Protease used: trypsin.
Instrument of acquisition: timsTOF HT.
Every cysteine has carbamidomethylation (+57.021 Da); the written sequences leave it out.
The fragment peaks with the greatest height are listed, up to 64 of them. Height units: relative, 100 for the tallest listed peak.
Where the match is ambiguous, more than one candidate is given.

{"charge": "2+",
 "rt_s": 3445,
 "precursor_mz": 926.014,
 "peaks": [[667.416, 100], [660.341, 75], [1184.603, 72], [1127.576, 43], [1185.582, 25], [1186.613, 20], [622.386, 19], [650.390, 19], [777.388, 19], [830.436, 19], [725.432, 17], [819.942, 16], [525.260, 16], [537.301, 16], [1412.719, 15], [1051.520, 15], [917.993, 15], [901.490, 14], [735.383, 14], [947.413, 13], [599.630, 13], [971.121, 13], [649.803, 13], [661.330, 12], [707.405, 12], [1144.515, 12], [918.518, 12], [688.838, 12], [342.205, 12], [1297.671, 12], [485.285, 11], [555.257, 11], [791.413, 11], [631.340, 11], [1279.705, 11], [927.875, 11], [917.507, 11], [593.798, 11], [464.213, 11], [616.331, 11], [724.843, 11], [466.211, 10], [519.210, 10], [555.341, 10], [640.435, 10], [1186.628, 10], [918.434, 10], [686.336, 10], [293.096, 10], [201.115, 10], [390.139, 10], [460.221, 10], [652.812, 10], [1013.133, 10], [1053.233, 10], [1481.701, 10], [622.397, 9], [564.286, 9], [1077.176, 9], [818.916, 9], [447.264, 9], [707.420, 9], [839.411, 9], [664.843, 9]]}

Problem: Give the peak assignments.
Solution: 464.21 -> y4, 660.34 -> y6, 830.44 -> y8, 901.49 -> y9, 1127.58 -> y11, 564.29 -> y11(2+), 1184.60 -> y12, 1297.67 -> y13, 791.41 -> y16(2+), 819.94 -> y17(2+), 667.42 -> b7, 537.30 -> b6-NH3, 650.39 -> b7-NH3, 707.41 -> b8-NH3, 917.51 -> precursor-NH3(2+)

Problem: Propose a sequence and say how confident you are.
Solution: VLGLGNIGPEAGLPVMEGK
ID confidence: 99%
Runners-up: none in contention

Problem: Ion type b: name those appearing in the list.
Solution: b7.